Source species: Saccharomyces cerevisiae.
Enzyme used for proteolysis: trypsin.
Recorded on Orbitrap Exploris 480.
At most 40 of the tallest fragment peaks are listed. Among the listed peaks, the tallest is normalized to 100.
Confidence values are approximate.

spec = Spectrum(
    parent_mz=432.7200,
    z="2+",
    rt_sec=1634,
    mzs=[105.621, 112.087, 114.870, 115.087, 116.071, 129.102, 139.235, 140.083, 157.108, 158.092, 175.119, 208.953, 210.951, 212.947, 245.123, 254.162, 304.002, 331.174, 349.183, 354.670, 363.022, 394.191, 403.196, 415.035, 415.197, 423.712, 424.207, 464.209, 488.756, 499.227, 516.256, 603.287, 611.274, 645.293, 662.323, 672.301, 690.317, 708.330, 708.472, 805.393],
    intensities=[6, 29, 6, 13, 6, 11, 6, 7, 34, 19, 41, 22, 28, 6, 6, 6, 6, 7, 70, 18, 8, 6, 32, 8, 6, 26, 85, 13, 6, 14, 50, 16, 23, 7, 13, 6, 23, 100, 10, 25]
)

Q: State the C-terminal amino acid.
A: Arginine, R.

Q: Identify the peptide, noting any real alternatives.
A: {"RPFDSSR": "almost certain"}

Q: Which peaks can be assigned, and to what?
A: 112.087 -> immonium R-NH3; 157.108 -> y1-H2O; 158.092 -> y1-NH3; 175.119 -> y1; 245.123 -> y2-NH3; 254.162 -> b2; 331.174 -> y3-H2O; 349.183 -> y3; 354.670 -> y6^2+; 423.712 -> precursor-H2O^2+; 424.207 -> precursor-NH3^2+; 464.209 -> y4; 499.227 -> b4-NH3; 516.256 -> b4; 603.287 -> b5; 611.274 -> y5; 662.323 -> a6; 690.317 -> b6; 708.330 -> y6

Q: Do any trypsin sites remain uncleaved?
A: No missed sites.

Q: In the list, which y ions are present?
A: y1, y3, y4, y5 and y6.

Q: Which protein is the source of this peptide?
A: Altered inheritance of mitochondria protein 24, mitochondrial (AIM24, P47127), residues 131 to 137.